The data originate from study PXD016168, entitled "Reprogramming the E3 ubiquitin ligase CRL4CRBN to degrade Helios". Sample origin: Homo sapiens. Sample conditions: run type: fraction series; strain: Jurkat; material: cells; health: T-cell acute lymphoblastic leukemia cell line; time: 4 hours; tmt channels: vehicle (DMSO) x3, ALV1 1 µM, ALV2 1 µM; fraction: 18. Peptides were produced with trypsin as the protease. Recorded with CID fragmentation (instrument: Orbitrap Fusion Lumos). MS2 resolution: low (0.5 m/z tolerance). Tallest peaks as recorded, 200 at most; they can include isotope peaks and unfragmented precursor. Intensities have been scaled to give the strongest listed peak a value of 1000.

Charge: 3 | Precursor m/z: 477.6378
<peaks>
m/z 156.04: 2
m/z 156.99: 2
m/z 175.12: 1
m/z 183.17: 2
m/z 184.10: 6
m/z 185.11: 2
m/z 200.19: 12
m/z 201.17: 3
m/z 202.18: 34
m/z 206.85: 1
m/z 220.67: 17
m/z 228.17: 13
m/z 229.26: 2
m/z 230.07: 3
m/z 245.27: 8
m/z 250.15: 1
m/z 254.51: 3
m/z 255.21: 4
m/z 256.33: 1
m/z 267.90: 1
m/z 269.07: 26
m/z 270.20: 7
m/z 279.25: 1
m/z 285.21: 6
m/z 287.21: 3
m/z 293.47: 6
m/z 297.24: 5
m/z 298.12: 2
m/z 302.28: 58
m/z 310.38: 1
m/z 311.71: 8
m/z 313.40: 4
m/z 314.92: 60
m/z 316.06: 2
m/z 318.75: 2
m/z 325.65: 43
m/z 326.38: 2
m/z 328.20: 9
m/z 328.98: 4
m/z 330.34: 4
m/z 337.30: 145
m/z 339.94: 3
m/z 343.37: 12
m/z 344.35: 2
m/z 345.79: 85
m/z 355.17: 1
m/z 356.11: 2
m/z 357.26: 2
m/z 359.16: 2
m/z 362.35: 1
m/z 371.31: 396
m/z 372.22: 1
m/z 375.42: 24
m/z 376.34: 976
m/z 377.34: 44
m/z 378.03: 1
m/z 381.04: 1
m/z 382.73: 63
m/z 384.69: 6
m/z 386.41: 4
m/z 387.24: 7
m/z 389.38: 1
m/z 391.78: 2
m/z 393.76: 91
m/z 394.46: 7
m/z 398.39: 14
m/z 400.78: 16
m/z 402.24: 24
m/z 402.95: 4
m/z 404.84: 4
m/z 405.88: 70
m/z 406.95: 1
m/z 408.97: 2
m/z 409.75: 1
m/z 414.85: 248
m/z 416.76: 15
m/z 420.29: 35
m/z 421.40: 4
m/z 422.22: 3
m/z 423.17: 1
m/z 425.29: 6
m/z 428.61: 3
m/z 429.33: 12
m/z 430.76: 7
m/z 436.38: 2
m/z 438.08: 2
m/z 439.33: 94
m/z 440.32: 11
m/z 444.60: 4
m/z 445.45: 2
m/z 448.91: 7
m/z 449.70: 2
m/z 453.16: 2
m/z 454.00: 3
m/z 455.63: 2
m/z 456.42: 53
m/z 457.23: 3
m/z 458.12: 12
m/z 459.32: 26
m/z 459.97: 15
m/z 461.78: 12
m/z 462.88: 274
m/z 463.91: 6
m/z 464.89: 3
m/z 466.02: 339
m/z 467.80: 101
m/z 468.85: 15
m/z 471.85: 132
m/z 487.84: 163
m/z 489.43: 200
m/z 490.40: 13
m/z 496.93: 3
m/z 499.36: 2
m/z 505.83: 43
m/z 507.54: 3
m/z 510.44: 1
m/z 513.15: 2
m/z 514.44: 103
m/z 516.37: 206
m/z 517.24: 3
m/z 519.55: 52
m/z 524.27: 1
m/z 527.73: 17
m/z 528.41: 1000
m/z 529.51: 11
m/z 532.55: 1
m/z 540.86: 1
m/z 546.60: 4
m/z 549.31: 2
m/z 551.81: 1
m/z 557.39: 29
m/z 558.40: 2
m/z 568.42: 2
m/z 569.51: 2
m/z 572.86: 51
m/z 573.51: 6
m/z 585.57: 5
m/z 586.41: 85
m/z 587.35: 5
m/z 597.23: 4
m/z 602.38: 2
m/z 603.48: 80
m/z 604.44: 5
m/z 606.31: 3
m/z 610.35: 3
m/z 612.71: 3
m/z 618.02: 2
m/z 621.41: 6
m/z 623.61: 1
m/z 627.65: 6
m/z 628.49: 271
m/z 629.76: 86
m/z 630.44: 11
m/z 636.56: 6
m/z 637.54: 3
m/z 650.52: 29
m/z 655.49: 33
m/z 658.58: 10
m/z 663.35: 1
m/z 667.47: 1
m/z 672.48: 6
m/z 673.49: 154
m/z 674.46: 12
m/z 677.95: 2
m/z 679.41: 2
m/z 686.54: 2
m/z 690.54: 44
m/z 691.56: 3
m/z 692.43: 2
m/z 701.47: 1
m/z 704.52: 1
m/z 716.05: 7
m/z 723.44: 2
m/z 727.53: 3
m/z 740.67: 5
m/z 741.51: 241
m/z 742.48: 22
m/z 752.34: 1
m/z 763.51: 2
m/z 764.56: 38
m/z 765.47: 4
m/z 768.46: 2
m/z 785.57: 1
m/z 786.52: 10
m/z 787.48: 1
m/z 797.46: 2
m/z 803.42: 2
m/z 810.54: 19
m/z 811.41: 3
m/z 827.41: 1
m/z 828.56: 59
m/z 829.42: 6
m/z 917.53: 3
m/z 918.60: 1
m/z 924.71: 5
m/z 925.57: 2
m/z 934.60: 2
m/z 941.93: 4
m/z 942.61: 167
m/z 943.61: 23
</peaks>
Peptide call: (tmt)-VEVALSNIK(tmt), probability 99%
Elemental formula: C59[13C]8H117N13[15N]2O18 | Theoretical neutral mass: 1429.8910 Da | Precursor error: +0.4 ppm | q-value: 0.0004 | Protein: Inhibitor of nuclear factor kappa-B kinase subunit alpha (CHUK, O15111) | Protein's organism: Homo sapiens | Observed mass: 1429.892 Da
Ions assigned: b8²⁺ = 528.41, y1 = 376.34, b5²⁺ = 371.31, b7-H2O²⁺ = 462.88, b4 = 628.49, b6²⁺ = 414.85, b5 = 741.51, y2 = 489.43, b7 = 942.61, y4-NH3 = 673.49, y3-NH3 = 586.41, y4²⁺ = 345.79, y3 = 603.48, b6-H2O²⁺ = 405.88, b4²⁺ = 314.92, b6 = 828.56, y3²⁺ = 302.28, b8-H2O²⁺ = 519.55, y1+i = 377.34, y4 = 690.54, b3 = 557.39, y5²⁺ = 402.24, b7+i = 943.61, b5+i = 742.48, y2+i = 490.40, y4-NH3+i = 674.46, b6+i = 829.42, y3+i = 604.44, y3-NH3+i = 587.35, y4+i = 691.56, b3+i = 558.40